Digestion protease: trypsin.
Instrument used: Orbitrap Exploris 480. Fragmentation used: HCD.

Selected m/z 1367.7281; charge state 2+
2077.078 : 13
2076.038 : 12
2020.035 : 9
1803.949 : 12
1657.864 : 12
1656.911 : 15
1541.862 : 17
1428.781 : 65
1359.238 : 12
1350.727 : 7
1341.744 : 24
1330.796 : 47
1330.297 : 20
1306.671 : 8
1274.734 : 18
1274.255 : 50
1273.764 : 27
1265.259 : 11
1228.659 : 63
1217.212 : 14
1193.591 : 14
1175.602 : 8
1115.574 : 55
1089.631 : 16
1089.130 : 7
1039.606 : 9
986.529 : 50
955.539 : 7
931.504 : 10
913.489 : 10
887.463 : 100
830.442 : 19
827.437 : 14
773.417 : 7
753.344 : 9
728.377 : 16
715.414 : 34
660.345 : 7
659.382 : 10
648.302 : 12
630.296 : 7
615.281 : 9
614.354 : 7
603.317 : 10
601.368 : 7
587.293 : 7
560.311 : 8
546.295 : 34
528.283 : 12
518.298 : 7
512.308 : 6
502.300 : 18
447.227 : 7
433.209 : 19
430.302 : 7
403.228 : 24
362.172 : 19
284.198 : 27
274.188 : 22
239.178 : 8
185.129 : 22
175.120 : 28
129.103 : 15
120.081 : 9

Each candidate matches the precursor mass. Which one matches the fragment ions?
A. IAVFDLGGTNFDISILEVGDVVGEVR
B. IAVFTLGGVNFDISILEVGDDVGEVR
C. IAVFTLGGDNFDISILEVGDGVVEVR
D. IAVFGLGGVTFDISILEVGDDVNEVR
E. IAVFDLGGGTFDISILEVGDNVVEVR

The answer is E, IAVFDLGGGTFDISILEVGDNVVEVR. Matches among the b and y ions: 11 for A, 5 for B, 10 for C, 9 for D and 23 for E.

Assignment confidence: very strong, 99%
What each peak is: 120.081 (Imm-F); 175.120 (y1); 185.129 (b2); 274.188 (y2); 284.198 (b3); 362.172 (internal VFD); 403.228 (y3); 433.209 (internal AVFD); 502.300 (y4); 518.298 (a5); 528.283 (b5-H2O); 546.295 (b5); 601.368 (y5); 659.382 (b6); 715.414 (y6); 773.417 (b8); 830.442 (b9); 887.463 (y8); 913.489 (b10-H2O); 986.529 (y9); 1115.574 (y10); 1193.591 (b12); 1228.659 (y11); 1306.671 (b13); 1341.744 (y12); 1428.781 (y13); 1541.862 (y14); 1803.949 (y16); 2020.035 (b20)